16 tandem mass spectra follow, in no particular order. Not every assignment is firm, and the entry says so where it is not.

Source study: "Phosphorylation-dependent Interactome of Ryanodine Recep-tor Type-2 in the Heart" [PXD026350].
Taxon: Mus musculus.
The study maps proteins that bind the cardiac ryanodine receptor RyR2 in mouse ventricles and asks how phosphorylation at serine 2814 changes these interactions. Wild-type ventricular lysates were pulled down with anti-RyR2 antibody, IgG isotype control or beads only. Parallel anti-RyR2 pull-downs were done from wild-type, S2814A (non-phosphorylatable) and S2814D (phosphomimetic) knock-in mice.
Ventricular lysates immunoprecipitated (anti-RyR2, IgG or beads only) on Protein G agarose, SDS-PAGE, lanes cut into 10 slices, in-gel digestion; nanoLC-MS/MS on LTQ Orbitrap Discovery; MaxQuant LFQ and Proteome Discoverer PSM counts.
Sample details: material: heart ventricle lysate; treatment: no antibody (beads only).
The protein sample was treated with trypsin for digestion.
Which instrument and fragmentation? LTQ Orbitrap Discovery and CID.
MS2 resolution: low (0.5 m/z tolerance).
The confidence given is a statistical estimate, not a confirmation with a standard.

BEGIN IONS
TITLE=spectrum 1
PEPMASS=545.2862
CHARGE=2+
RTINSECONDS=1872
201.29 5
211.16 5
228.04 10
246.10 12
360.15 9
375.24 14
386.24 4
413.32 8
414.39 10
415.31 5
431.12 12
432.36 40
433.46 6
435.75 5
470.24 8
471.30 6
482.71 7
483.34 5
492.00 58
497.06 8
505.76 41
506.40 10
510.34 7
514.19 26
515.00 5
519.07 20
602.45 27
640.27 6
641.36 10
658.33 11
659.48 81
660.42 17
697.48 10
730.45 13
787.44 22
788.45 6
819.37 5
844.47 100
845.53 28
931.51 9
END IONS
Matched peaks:
228.04,b2-H2O
246.10,b2
360.15,b4
375.24,y3
413.32,b5-H2O
431.12,b5
432.36,y4
433.46,y4 13C
470.24,b6-H2O
602.45,y6
640.27,b8-H2O
641.36,y7-H2O
658.33,b8
659.48,y7
660.42,y7 13C
730.45,y8
787.44,y9
788.45,y9 13C
844.47,y10
845.53,y10 13C
931.51,y11
Candidate sequences:
- (+57.02)-TSGGAGGLGSLR, 70%
Precursor neutral mass: 1088.558 Da

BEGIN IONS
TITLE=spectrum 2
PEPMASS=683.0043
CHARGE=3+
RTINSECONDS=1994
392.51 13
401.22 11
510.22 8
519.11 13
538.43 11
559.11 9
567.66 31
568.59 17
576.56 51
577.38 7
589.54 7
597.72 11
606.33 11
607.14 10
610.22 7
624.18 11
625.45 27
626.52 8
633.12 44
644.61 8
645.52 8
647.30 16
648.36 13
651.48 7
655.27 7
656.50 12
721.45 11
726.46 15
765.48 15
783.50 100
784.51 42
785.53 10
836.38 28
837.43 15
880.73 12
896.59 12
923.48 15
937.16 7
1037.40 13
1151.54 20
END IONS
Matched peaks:
392.51,y7++
401.22,y3 or a4
510.22,b9-H2O++
538.43,y4
576.56,b10++
606.33,y11++
625.45,y5
626.52,y5 13C
633.12,b11++
721.45,b6
726.46,y6
765.48,y7-H2O
783.50,y7
784.51,y7 13C
836.38,b7
837.43,b7 13C
880.73,b16++
896.59,y8
923.48,b8
937.16,b17++
1037.40,b9
1151.54,b10
Candidate sequences:
- (+57.02)-AGSRYEDSNNLGTSHLLR, 65%
Precursor neutral mass: 2045.991 Da

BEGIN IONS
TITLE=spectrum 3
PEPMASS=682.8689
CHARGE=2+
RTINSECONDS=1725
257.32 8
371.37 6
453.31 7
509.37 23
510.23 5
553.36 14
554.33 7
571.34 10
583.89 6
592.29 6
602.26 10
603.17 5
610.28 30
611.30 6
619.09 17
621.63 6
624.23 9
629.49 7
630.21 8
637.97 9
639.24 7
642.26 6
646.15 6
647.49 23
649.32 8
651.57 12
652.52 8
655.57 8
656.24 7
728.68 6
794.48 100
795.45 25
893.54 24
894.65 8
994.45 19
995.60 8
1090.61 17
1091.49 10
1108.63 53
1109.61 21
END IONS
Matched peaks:
257.32,b2
371.37,b3
509.37,y5
510.23,y5 13C
553.36,b5-H2O
571.34,b5
592.29,y6-H2O
610.28,y6
611.30,y6 13C
619.09,y12++
794.48,y8
795.45,y8 13C
893.54,y9
894.65,y9 13C
994.45,y10
995.60,y10 13C
1090.61,y11-H2O
1091.49,y11-H2O 13C
1108.63,y11
1109.61,y11 13C
Candidate sequences:
- (+57.02)-AKNTVIATGGYGR, 70%
Precursor neutral mass: 1363.723 Da

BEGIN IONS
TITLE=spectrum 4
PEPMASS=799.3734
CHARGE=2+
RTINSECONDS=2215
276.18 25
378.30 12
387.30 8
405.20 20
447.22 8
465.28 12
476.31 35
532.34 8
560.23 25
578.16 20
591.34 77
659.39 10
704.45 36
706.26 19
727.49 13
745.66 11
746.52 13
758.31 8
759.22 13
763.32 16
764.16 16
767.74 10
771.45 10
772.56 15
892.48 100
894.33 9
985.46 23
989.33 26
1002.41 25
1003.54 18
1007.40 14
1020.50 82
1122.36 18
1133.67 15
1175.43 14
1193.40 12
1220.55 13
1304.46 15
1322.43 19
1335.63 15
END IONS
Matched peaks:
276.18,y2
378.30,b3
387.30,y7-H2O++ or y3-H2O
405.20,y3
447.22,b4-H2O
465.28,b4
476.31,y4
560.23,b5-H2O
578.16,b5
591.34,y5
704.45,y6
706.26,b6
892.48,y8
894.33,b8
989.33,b9-H2O
1002.41,y9-H2O
1003.54,y9-H2O 13C
1007.40,b9
1020.50,y9
1122.36,b10
1133.67,y10
1175.43,b11-H2O
1193.40,b11
1220.55,y11
1304.46,b12-H2O
1322.43,b12
1335.63,y12
Candidate sequences:
- M(+31.99)VDSLQTSLDAETR, 85%
Calculated mass: 1596.7301 Da; Share of listed intensity explained: 81%; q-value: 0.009; Precursor neutral mass: 1596.732 Da

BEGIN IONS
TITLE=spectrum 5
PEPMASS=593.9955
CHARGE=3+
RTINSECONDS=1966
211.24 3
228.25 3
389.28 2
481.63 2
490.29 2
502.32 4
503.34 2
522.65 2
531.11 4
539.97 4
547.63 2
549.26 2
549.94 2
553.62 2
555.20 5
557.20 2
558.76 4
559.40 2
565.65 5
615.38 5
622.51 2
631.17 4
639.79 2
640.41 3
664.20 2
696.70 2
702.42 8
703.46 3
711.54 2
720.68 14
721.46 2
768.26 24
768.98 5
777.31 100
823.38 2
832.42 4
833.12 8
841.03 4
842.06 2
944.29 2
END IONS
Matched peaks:
228.25,b2
389.28,y3
502.32,y4
503.34,y4 13C
539.97,b9++
615.38,y5
702.42,y6
703.46,y6 13C
720.68,y12++
768.26,y13-H2O++ or y13-NH3++
777.31,y13++
841.03,y14++
Candidate sequences:
- VQLLH(+57.02)SQNTSLINQK, 70%
Precursor neutral mass: 1778.965 Da

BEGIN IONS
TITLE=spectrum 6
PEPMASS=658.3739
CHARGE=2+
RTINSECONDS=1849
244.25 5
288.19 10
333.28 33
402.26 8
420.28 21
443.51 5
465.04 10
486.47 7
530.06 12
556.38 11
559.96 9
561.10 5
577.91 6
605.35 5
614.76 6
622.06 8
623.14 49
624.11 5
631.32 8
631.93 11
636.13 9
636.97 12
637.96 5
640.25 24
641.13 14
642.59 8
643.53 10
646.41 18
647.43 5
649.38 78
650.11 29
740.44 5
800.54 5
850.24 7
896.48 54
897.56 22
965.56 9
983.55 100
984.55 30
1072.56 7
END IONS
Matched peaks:
244.25,y2
333.28,b2
402.26,b3-H2O
420.28,b3
443.51,y4
556.38,y11++
649.38,parent-H2O++
896.48,y9
897.56,y9 13C
965.56,y10-H2O
983.55,y10
984.55,y10 13C
1072.56,b10
Candidate sequences:
- (+57.02)-FKSPSVAVAQPK, 35%
Precursor neutral mass: 1314.733 Da

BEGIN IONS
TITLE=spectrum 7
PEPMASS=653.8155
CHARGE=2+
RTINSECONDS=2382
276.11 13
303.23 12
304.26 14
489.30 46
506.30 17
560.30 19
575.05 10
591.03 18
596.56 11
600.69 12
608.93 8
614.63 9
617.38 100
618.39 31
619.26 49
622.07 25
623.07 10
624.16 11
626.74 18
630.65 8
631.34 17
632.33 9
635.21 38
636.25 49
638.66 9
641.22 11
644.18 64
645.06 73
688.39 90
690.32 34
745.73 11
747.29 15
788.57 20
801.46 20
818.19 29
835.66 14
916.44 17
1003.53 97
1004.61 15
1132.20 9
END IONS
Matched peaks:
276.11,a2
303.23,y2
304.26,b2
489.30,y3
506.30,b4
560.30,y4
617.38,y5
618.39,y5 13C
619.26,b5
645.06,parent-H2O++
688.39,y6
690.32,b6
747.29,b7
801.46,y7
916.44,y8
1003.53,y9
1004.61,y9 13C
Candidate sequences:
- (+57.02)-M(+15.99)VSDIAGAWQR, 75%
Precursor neutral mass: 1305.616 Da

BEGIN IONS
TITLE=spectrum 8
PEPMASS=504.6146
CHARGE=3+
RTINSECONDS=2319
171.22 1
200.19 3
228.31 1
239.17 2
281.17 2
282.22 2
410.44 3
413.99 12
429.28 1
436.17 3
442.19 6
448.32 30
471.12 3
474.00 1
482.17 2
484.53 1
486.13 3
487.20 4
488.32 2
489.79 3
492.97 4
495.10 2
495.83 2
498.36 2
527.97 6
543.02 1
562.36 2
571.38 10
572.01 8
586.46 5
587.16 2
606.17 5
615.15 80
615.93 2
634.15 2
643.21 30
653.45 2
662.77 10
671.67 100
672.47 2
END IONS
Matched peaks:
413.99,y6++
448.32,y11+++
527.97,y8++
571.38,b6 or y9++
615.15,y10++
662.77,y11-H2O++ or y11-NH3++
671.67,y11++
Candidate sequences:
- GLLSSLDH(+57.02)TSIRR, 30%
Precursor neutral mass: 1510.822 Da

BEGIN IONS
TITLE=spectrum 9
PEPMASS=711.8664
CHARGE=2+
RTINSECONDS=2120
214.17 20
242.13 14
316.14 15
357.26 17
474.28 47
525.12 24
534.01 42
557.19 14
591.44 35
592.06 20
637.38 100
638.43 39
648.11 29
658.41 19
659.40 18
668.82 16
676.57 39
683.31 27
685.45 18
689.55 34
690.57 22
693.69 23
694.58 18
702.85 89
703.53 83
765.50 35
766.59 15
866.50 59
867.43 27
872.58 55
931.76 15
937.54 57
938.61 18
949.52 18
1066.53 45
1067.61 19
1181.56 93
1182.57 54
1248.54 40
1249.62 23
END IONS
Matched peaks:
214.17,a2
242.13,b2
357.26,b3
474.28,y4
534.01,y9++
557.19,b5
591.44,y10++
637.38,y5
638.43,y5 13C
648.11,y11++
658.41,b6
702.85,parent-H2O++
765.50,y6
766.59,y6 13C
866.50,y7
867.43,y7 13C
937.54,y8
938.61,y8 13C
949.52,b8
1066.53,y9
1067.61,y9 13C
1181.56,y10
1182.57,y10 13C
1248.54,b11
1249.62,b11 13C
Candidate sequences:
- (+57.02)-ALDEATKYALDR, 60%
Precursor neutral mass: 1421.718 Da

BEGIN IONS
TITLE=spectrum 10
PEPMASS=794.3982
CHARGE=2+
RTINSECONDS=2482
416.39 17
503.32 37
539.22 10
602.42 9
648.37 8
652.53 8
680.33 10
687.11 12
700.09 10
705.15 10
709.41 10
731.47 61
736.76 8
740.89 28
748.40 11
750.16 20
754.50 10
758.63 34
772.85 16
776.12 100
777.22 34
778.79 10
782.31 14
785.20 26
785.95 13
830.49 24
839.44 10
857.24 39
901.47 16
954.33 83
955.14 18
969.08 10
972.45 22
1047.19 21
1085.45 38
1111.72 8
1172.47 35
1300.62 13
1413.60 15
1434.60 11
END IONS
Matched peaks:
416.39,y3
503.32,y4
602.42,y5
687.11,b6
731.47,y6
785.20,parent-H2O++
830.49,y7
839.44,b8-H2O
857.24,b8
901.47,y8
972.45,y9
1085.45,b10
1172.47,b11
1300.62,b12
1413.60,b13
Candidate sequences:
- EIDQ(+0.98)EAAVEVSQLR, 95%
Calculated mass: 1586.7788 Da; Share of listed intensity explained: 42%; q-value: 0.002; Protein's organism: Mus musculus; Precursor neutral mass: 1586.782 Da

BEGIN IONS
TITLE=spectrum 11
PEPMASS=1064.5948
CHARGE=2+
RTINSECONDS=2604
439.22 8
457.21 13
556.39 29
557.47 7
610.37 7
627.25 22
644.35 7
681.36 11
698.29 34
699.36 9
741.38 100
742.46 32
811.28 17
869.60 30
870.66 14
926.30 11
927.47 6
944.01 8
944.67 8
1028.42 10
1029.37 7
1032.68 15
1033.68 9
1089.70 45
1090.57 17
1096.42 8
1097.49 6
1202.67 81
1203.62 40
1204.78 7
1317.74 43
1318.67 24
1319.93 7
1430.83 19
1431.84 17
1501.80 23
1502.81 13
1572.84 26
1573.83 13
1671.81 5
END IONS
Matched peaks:
439.22,b4-H2O
457.21,b4
556.39,b5
557.47,b5 13C
610.37,b6-NH3
627.25,b6
644.35,y6
681.36,b7-NH3
698.29,b7
699.36,b7 13C
741.38,y7
742.46,y7 13C
811.28,b8
869.60,y8
870.66,y8 13C
926.30,b9
927.47,b9 13C
944.01,y18++
1032.68,y9
1033.68,y9 13C
1089.70,y10
1090.57,y10 13C
1096.42,b11
1097.49,b11 13C
1202.67,y11
1203.62,y11 13C
1317.74,y12
1318.67,y12 13C
1430.83,y13
1431.84,y13 13C
1501.80,y14
1502.81,y14 13C
1572.84,y15
1573.83,y15 13C
1671.81,y16
Candidate sequences:
- (+57.02)-IASQVAALDLGYKPGVEAIR, 70%
Precursor neutral mass: 2127.175 Da

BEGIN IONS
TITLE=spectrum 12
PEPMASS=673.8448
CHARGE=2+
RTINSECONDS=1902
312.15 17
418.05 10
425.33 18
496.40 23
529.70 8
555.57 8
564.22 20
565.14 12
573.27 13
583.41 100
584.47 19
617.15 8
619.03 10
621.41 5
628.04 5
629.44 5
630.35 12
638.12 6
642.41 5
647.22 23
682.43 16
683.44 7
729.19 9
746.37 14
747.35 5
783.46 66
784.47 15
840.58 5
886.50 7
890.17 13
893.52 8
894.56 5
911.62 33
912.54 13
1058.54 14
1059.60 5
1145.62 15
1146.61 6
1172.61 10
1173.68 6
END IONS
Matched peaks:
312.15,y2
425.33,y3
496.40,y4
529.70,y9++
564.22,b5
573.27,y10++
583.41,y5
584.47,y5 13C
617.15,y11++
647.22,b6-H2O
682.43,y6
683.44,y6 13C
746.37,b7-H2O
783.46,y7
784.47,y7 13C
893.52,y8-H2O
911.62,y8
912.54,y8 13C
1058.54,y9
1059.60,y9 13C
1145.62,y10
1146.61,y10 13C
1172.61,b11
1173.68,b11 13C
Candidate sequences:
- (+57.02)-GSSFQTVSALHR, 90%
Calculated mass: 1345.6739 Da; Share of listed intensity explained: 80%; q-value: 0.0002; Precursor neutral mass: 1345.675 Da

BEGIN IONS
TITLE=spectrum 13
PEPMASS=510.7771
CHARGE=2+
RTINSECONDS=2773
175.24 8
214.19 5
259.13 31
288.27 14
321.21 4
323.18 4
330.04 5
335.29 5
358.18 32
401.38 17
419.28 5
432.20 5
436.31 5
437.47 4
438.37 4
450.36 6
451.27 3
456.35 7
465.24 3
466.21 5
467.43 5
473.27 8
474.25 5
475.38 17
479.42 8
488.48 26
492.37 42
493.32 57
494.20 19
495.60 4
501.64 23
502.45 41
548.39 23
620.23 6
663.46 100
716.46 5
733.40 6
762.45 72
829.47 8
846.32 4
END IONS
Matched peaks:
175.24,y1
259.13,b2
288.27,y2
358.18,b3
401.38,y3
456.35,b4-NH3
473.27,b4
501.64,parent-H2O++
548.39,y4
620.23,b5
663.46,y5
716.46,b6-NH3
733.40,b6
762.45,y6
829.47,b7-NH3
Candidate sequences:
- (+57.02)-SNVDFLLR, 55%
Precursor neutral mass: 1019.540 Da

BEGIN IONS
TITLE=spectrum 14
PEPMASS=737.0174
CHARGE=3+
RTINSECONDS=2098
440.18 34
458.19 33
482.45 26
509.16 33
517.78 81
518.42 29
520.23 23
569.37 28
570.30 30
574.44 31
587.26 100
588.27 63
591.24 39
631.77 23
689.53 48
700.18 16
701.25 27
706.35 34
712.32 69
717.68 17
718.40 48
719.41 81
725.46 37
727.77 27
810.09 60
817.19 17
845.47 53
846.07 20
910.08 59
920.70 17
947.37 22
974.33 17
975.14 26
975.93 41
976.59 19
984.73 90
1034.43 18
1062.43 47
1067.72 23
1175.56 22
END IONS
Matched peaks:
482.45,b8++
517.78,b9++
520.23,y4
570.30,b5
574.44,b10++
591.24,y5
631.77,b11++
689.53,b12++
701.25,y6-H2O
719.41,y6
810.09,b14++
845.47,b15++
910.08,b16++
920.70,y16++
947.37,y8
974.33,b17++
984.73,y17++
1034.43,b9
1062.43,y9
1175.56,y10
Candidate sequences:
- (+57.02)-ALQEAHQQALDDLQAEEDK, 55%
Precursor neutral mass: 2208.030 Da

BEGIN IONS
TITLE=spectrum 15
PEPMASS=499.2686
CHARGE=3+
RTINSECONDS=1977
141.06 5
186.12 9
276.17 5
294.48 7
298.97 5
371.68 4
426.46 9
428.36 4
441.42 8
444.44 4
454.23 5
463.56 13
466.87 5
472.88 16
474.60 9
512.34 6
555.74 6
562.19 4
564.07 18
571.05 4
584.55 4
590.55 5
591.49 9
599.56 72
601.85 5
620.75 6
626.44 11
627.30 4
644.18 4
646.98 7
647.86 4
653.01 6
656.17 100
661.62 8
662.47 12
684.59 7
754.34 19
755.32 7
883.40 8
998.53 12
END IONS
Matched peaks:
186.12,b1
276.17,y2-H2O
371.68,b6++
441.42,y3
512.34,y4
564.07,y10++
599.56,y11++
601.85,b11++
626.44,y5
627.30,y5 13C
646.98,y12-H2O++
656.17,y12++
754.34,y7
755.32,y7 13C
883.40,y8
998.53,y9
Candidate sequences:
- (+57.02)-KIAKDEGANAFFK, 65%
- K(+57.02)IAKDEGANAFFK, 5%
Localization is not certain.
Precursor neutral mass: 1494.784 Da

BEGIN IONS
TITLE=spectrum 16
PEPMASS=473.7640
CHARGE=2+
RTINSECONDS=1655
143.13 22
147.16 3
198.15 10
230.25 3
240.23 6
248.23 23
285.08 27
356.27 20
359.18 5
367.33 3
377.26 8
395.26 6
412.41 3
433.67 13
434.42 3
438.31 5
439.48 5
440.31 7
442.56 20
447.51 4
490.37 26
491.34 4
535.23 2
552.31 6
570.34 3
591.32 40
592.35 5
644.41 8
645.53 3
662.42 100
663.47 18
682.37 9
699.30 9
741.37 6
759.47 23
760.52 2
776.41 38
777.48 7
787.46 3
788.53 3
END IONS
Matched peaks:
143.13,a1
147.16,y1
230.25,y2-H2O
248.23,y2
285.08,b2
356.27,b3
359.18,y3-H2O
377.26,y3
440.31,b4-NH3
490.37,y4
491.34,y4 13C
552.31,b5-H2O
570.34,b5
591.32,y5
592.35,y5 13C
644.41,y6-H2O
645.53,y6-H2O 13C
662.42,y6
663.47,y6 13C
682.37,b6-NH3
699.30,b6
759.47,y7-NH3
760.52,y7-NH3 13C
776.41,y7
777.48,y7 13C
Candidate sequences:
- (+57.02)-INATLETK, 80%
Precursor neutral mass: 945.513 Da